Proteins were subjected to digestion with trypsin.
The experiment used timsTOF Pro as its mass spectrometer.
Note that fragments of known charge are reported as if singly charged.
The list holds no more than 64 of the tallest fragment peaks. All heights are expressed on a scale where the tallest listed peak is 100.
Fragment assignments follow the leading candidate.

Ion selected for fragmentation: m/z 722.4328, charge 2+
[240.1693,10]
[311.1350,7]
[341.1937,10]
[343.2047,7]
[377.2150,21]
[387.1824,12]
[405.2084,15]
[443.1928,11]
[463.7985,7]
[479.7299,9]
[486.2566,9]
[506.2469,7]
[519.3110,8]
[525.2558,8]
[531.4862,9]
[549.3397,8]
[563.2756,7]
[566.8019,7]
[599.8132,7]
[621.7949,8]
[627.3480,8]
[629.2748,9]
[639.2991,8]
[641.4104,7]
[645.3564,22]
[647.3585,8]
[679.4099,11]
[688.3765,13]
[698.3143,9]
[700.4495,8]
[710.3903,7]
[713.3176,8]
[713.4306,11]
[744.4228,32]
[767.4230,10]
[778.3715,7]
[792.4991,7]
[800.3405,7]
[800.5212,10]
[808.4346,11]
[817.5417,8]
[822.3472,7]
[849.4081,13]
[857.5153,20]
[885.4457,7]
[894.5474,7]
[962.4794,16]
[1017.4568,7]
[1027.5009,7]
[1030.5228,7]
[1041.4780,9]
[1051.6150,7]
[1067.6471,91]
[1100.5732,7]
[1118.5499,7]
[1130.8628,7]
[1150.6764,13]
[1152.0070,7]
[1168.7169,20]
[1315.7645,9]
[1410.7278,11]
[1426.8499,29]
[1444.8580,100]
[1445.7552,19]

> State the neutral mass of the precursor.
The expression (m/z − 1.00728) × 2 evaluates to 1442.851 Da.

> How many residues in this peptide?
Length: 12 residues.

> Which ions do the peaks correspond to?
  1067.6471 y9
  744.4228 y6
  645.3564 y5
  377.2150 b3
  857.5153 y7
  1168.7169 b10
  1150.6764 b10-H2O
  679.4099 int. PILVQQ
  713.4306 p-H2O++
  1315.7645 y11
  700.4495 b6
  627.3480 y5-H2O
  519.3110 b9-H2O++

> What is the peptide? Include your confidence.
- KFTPILVQQLEK, probability 99%